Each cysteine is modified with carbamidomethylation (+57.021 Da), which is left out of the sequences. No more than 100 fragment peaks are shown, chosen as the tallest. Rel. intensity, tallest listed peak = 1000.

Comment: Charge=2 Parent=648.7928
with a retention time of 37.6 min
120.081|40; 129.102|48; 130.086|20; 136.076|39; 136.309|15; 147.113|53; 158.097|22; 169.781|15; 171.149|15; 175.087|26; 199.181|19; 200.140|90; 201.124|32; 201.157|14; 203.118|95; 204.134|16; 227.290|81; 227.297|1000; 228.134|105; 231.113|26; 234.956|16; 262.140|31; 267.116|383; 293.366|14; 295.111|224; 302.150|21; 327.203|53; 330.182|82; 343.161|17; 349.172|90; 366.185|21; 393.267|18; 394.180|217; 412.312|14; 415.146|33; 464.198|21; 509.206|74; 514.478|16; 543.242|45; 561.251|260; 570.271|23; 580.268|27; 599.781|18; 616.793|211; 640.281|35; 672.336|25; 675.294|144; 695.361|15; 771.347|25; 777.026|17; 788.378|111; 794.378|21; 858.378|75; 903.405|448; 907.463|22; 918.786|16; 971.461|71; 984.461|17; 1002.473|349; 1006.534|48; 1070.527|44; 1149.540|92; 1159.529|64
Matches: {"M(ox)FVDLNPDSDK": "99%"}
Modifications: oxidation on M1
Theoretical neutral mass: 1295.5704 Da
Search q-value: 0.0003
Precursor neutral mass: 1295.571 Da
Order taken from the database: none
Annotation: 120.081 (immonium F); 129.102 (y1-H2O); 130.086 (y1-NH3); 147.113 (y1); 200.140 (int LN-CO); 228.134 (int LN); 231.113 (b2-CH4SO); 262.140 (y2); 267.116 (a2); 295.111 (b2); 330.182 (b3-CH4SO); 343.161 (int DLN); 349.172 (y3); 366.185 (a3); 394.180 (b3); 415.146 (int PDSD); 464.198 (y4); 509.206 (b4); 543.242 (y5-H2O); 561.251 (y5); 616.793 (parent-CH4SO 2+); 640.281 (parent-NH3 2+); 672.336 (b6-CH4SO); 675.294 (y6); 771.347 (y7-NH3); 788.378 (y7); 903.405 (y8); 984.461 (y9-H2O); 1002.473 (y9); 1149.540 (y10)

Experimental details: The sample analysed here came from Homo sapiens. Cleavage enzyme: trypsin. Spectra from Orbitrap Exploris 480, fragmentation method HCD.